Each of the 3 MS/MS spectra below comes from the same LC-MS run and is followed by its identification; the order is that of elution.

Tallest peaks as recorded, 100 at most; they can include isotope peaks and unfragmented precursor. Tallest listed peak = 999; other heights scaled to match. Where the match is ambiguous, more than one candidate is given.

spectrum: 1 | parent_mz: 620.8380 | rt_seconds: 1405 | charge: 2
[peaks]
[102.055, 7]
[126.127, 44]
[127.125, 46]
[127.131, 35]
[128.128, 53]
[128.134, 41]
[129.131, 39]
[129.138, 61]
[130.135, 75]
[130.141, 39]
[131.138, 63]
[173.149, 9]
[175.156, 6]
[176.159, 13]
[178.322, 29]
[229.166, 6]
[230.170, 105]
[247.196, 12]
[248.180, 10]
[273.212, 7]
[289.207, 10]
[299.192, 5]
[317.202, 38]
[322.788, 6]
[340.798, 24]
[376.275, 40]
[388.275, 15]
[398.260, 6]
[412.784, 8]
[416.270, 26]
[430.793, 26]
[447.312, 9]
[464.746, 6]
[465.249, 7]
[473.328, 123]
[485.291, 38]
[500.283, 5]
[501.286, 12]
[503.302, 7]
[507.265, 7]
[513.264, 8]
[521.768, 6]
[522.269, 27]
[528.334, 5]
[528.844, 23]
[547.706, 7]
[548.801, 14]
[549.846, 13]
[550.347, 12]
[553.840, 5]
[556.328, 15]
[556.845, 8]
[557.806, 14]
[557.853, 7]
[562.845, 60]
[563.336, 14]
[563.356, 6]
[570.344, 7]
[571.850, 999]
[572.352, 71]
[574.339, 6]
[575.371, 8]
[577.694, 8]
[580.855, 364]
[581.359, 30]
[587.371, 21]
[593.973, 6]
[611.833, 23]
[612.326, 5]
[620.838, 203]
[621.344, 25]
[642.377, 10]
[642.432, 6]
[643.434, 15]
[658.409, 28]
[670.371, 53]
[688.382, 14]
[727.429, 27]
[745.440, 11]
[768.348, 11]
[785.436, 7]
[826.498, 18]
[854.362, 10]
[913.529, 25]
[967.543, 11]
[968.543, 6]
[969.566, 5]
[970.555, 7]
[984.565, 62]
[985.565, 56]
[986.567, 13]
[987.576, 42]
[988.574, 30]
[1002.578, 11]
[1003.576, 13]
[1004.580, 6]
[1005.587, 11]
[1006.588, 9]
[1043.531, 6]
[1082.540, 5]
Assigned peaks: 376.275 is y1, 473.328 is y2, 587.371 is y3, 658.409 is y4, 317.202 is b1, 416.270 is b2, 768.348 is b5, 570.344 is y3-NH3, 727.429 is y5-H3PO4, 826.498 is y6-H3PO4, 398.260 is b2-H2O, 485.291 is b3-H3PO4, 556.328 is b4-H3PO4, 670.371 is b5-H3PO4, 289.207 is a1, 388.275 is a2, 571.850 is p-H3PO4++, 611.833 is p-H2O++, 612.326 is p-NH3++, 620.838 is p++, 230.170 is whole tag, 126.127 is reporter ion, 127.125 is reporter ion, 127.131 is reporter ion, 128.128 is reporter ion, 128.134 is reporter ion, 129.131 is reporter ion, 129.138 is reporter ion, 130.135 is reporter ion, 130.141 is reporter ion, 131.138 is reporter ion, 572.352 is p-H3PO4++ isotope, 621.344 is p++ isotope
Candidate: [+229.1629]-SVS[+79.9663]ANPK[+229.1629] (prob. 0.98)
Calculated mass: 1239.6630 Da
Precursor error: -1.2 ppm
Intensity explained: 66%
Bonds covered: 6 of 6
Precursor neutral mass: 1239.661 Da

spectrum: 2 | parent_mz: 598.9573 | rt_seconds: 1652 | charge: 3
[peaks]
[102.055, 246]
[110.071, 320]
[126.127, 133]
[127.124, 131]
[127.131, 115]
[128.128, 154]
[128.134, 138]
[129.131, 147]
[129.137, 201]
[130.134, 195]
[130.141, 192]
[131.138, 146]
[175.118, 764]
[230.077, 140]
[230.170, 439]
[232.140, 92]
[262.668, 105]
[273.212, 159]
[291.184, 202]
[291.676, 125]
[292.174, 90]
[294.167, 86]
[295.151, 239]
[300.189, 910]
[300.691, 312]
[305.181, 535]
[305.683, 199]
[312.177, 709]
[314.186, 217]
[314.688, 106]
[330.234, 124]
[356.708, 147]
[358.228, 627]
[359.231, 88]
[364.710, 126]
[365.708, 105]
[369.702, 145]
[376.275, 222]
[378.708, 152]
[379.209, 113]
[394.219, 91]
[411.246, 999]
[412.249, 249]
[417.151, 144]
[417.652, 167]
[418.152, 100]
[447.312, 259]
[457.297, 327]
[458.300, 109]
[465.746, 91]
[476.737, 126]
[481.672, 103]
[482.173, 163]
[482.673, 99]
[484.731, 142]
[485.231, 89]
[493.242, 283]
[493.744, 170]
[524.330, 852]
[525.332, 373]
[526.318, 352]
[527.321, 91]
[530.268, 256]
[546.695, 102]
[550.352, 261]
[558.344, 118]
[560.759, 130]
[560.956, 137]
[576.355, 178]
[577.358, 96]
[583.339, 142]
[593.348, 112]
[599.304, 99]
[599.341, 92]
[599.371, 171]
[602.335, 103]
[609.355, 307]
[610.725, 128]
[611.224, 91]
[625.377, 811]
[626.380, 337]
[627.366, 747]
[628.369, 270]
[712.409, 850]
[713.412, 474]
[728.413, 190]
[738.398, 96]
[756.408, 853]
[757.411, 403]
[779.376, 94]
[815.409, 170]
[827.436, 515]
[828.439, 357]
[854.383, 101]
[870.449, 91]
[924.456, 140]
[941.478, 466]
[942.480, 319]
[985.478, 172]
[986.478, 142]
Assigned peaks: 175.118 is y1, 312.177 is y2, 411.246 is y3, 524.330 is y4, 262.668 is y4++, 625.377 is y5, 712.409 is y6, 356.708 is y6++, 827.436 is y7, 941.478 is y8, 358.228 is b1, 457.297 is b2, 854.383 is b5, 294.167 is y2-H2O, 295.151 is y2-NH3, 394.219 is y3-NH3, 924.456 is y8-NH3, 526.318 is b3-H3PO4, 627.366 is b4-H3PO4, 756.408 is b5-H3PO4, 870.449 is b6-H3PO4, 985.478 is b7-H3PO4, 330.234 is a1, 230.077 is int ND, 102.055 is immonium E, 110.071 is immonium H, 230.170 is whole tag, 126.127 is reporter ion, 127.124 is reporter ion, 127.131 is reporter ion, 128.128 is reporter ion, 128.134 is reporter ion, 129.131 is reporter ion, 129.137 is reporter ion, 130.134 is reporter ion, 130.141 is reporter ion, 131.138 is reporter ion, 359.231 is b1 isotope, 412.249 is y3 isotope, 458.300 is b2 isotope, 525.332 is y4 isotope, 527.321 is b3-H3PO4 isotope, 626.380 is y5 isotope, 628.369 is b4-H3PO4 isotope, 713.412 is y6 isotope, 757.411 is b5-H3PO4 isotope, 828.439 is y7 isotope, 942.480 is y8 isotope, 986.478 is b7-H3PO4 isotope
Candidate: [+229.1629]-QVS[+79.9663]TENDSTLVHR (prob. 0.98)
Calculated mass: 1793.8512 Da
Precursor error: -0.6 ppm
Intensity explained: 65%
Bonds covered: 10 of 12
Precursor neutral mass: 1793.850 Da

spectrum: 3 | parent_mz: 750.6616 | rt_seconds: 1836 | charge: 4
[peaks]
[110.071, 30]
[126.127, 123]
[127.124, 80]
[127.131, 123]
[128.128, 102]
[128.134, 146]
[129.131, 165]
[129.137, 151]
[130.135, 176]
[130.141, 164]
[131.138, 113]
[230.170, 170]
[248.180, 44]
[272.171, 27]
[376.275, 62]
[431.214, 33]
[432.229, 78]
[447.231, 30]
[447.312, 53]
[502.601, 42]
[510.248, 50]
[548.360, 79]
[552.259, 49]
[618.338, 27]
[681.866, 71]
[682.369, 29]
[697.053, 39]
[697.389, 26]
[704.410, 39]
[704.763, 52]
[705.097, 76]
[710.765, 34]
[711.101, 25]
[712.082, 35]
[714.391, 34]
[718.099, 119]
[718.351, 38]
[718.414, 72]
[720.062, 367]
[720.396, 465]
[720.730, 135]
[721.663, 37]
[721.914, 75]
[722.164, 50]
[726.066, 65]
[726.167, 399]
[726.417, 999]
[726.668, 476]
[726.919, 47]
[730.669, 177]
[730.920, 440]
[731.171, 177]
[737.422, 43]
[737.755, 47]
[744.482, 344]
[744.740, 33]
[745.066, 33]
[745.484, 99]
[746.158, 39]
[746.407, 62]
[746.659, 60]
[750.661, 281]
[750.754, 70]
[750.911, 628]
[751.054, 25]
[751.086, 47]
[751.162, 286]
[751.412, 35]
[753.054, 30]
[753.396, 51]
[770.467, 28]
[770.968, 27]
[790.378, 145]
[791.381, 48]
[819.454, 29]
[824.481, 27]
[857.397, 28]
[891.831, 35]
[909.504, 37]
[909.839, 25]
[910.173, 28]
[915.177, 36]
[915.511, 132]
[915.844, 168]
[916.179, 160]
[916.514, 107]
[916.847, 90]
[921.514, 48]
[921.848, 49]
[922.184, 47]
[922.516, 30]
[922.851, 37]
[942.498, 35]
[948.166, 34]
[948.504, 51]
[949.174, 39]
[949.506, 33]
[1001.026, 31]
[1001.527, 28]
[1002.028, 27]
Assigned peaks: 376.275 is y1, 447.312 is y2, 548.360 is y3, 744.482 is y5, 819.454 is y11++, 737.422 is y14+++, 432.229 is b2, 790.378 is b6, 681.866 is b9++, 697.053 is b14+++, 770.467 is y11-H3PO4++, 726.167 is p-H3PO4++++, 746.158 is p-H2O++++, 746.407 is p-NH3++++, 750.661 is p++++, 230.170 is whole tag, 126.127 is reporter ion, 127.124 is reporter ion, 127.131 is reporter ion, 128.128 is reporter ion, 128.134 is reporter ion, 129.131 is reporter ion, 129.137 is reporter ion, 130.135 is reporter ion, 130.141 is reporter ion, 131.138 is reporter ion, 682.369 is b9++ isotope, 697.389 is b14+++ isotope, 726.417 is p-H3PO4++++ isotope, 726.668 is p-H3PO4++++ 2nd isotope, 726.919 is p-H3PO4++++ 3rd isotope, 737.755 is y14+++ isotope, 745.484 is y5 isotope, 746.659 is p-NH3++++ isotope, 750.911 is p++++ isotope, 751.162 is p++++ 2nd isotope, 751.412 is p++++ 3rd isotope, 770.968 is y11-H3PO4++ isotope, 791.381 is b6 isotope
Candidate: [+229.1629]-SDVSGDSK[+229.1629]QPTK[+229.1629]GNS[+79.9663]PVTAK[+229.1629] (prob. 0.95); [+229.1629]-SDVSGDSK[+229.1629]QPT[+79.9663]K[+229.1629]GNSPVTAK[+229.1629] (prob. 0.05)
Calculated mass: 2998.6148 Da
Precursor error: +0.8 ppm
Intensity explained: 57%
Bonds covered: 8 of 19
Precursor neutral mass: 2998.617 Da

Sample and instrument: Origin (species): Mus musculus. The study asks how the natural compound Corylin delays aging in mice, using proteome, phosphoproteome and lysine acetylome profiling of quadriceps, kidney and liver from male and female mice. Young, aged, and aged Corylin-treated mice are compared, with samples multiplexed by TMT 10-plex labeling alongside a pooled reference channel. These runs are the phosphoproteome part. Recorded for this sample: strain: C57BL/6J; material: quadriceps muscle; extract: TiO2 phosphopeptide enrichment (acetyl-lysine flow-through); sex: female; mixed groups: young, aged, aged + Corylin, pooled reference. The digesting enzyme was trypsin. Acquired on Orbitrap Fusion Lumos.